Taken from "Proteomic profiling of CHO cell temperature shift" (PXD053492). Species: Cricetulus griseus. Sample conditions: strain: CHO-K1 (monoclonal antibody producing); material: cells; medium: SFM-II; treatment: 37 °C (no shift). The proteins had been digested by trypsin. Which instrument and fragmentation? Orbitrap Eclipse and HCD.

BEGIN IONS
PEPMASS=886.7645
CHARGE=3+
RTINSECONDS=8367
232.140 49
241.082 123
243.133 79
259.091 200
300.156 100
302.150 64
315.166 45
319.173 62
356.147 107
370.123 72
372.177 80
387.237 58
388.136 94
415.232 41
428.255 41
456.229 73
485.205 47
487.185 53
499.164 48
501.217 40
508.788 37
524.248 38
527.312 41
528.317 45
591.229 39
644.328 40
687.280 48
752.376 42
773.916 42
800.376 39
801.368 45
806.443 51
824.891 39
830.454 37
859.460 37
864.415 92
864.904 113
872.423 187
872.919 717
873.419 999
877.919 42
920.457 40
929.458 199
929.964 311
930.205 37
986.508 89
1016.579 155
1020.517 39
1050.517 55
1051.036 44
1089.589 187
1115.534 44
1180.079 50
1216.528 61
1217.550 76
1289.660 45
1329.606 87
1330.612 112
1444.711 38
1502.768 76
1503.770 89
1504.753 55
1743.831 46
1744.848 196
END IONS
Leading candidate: GIEEEEILPGFILCDLTNLCHSGR (good)
Modified residues: none | Monoisotopic mass: 2657.2829 Da | Measured neutral mass: 2657.272 Da | Residues the ladder does not order: G1-E3, G10-F11, I12-C14, D15-C20, G23-R24
Labelled peaks: 232.140 is y2, 300.156 is b3, 302.150 is y3-NH3, 319.173 is y3, 370.123 is int EEE-H2O, 372.177 is int IEE, 388.136 is int EEE, 415.232 is int LPGF, 456.229 is y4, 501.217 is int IEEE, 528.317 is int PGFIL, 687.280 is b6, 800.376 is b7, 824.891 is y15^2, 864.415 is y16-H2O^2, 864.904 is y16-NH3^2, 873.419 is y16^2, 929.964 is y17^2, 986.508 is y18^2, 1051.036 is y19^2, 1115.534 is y10, 1180.079 is y21^2, 1444.711 is y13